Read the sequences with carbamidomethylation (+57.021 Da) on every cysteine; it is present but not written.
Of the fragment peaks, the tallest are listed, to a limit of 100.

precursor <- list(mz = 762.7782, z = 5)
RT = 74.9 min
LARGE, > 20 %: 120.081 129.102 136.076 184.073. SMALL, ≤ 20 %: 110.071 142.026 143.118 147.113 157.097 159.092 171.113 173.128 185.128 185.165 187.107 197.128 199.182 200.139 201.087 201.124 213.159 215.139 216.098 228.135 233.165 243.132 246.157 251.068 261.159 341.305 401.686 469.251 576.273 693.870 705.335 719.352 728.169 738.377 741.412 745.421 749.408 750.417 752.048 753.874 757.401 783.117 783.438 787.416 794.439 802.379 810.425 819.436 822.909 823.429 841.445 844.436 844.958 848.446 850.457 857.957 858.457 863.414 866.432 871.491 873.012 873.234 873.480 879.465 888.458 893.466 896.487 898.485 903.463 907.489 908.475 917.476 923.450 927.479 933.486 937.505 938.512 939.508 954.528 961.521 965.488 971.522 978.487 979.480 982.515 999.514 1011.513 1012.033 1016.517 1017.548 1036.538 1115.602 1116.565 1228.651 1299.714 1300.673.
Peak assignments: 147.113 (y(1) +K), 576.273 (y(4) +EYH), 888.458 (y(7) +AQL), 1016.517 (y(8) +Q), 1115.602 (y(9) +V), 1228.651 (y(10) +L), 1299.714 (y(11) +A), 693.870 (y(12)++ +S), 750.417 (y(13)++ +L), 857.957 (y(15)++ +SQ), 907.489 (y(16)++ +V), 971.522 (y(17)++ +Q), 243.132 (b(2) +EI), 129.102 (y(1)-H2O), 741.412 (y(13)-H2O++), 898.485 (y(16)-H2O++), 215.139 (a(2)), 110.071 (H immonium), 120.081 (F immonium), 136.076 (Y immonium), 858.457 (y(15)++ isotope)
Proposed peptide: EIAESSM[Oxidation]FNLLEMDIEQVSQLSALVQAQLEYHK
Match confidence: 50%
Other possibilities: EIAESSMFNLLEM[Oxidation]DIEQVSQLSALVQAQLEYHK, probability 40%
Too few site-determining ions to place the modification firmly.

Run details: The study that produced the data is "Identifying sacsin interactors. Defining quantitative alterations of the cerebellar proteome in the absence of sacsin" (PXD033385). Species in the dataset: Homo sapiens and Mus musculus. Peptides were produced with trypsin as the protease. Fragmentation by HCD.